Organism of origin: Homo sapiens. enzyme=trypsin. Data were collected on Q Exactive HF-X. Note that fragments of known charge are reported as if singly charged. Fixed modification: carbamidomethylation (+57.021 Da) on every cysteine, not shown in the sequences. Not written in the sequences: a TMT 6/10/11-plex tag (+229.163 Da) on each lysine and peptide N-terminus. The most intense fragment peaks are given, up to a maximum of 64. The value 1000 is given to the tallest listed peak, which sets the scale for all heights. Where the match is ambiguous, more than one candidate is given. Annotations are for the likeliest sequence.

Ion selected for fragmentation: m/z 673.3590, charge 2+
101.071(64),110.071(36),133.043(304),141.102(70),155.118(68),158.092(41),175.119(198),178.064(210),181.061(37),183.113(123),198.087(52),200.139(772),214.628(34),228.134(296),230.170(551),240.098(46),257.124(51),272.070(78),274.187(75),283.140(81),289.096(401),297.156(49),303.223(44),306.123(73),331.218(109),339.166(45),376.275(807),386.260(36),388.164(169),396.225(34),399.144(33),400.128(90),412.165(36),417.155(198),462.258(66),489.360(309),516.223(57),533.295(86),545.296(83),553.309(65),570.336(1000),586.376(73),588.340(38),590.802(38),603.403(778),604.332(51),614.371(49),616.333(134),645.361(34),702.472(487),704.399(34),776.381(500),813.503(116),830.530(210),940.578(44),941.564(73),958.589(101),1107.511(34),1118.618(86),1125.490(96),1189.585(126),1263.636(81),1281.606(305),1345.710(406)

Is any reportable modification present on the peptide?
No, none to report.

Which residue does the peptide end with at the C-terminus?
R, that is, arginine.

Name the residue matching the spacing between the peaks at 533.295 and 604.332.
Measured gap 71.037 versus residue mass 71.037: a match to alanine (A).

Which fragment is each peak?
175.119 → y1 +R
570.336 → y5
331.218 → b1 +T
462.258 → b2 +M
533.295 → b3 +A
604.332 → b4 +A
776.381 → b6 +GD
158.092 → y1-NH3
553.309 → y5-NH3
303.223 → a1
1345.710 → precursor
230.170 → cleaved tag

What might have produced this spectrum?
TMAAGDPANLR
ID confidence: 0.99

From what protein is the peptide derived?
Protein DOP1B (DOP1B, Q9Y3R5), residues 1604 to 1614.

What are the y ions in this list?
y1 and y5.

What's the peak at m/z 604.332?
m/z 604.332: b4, the first 4 residues (TMAA), charge 1+.